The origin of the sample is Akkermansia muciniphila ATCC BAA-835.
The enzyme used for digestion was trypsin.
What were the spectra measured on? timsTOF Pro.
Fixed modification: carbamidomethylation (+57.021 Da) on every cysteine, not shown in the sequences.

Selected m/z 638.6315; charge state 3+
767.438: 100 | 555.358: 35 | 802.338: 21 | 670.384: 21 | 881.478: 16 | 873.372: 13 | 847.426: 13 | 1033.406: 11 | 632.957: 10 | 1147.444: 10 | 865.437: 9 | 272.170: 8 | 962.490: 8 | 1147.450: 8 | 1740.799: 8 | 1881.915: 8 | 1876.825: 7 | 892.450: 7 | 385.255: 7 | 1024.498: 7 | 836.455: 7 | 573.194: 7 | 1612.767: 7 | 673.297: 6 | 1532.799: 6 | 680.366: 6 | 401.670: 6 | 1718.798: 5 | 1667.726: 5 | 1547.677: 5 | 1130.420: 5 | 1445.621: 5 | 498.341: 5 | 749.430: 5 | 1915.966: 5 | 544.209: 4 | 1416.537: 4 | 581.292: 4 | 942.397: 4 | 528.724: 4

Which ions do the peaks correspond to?
y2 272.170, y3 385.255, b7^2 401.670, y4 498.341, y5 555.358, int PDACE 573.194, parent-NH3^3 632.957, y6 670.384, b6 673.297, y7-H2O 749.430, y7 767.438, b7 802.338, b8 873.372, y8 881.478, y9-NH3 1024.498, b9 1033.406, b10-NH3 1130.420, b10 1147.450, b13 1416.537, y15-NH3 1667.726

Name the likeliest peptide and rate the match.
KTPDACEACNPDGLIPR
Conf.: 0.99

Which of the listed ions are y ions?
y2, y3, y4, y5, y6, y7 and y8.

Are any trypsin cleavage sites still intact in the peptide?
Yes, 1: after K1.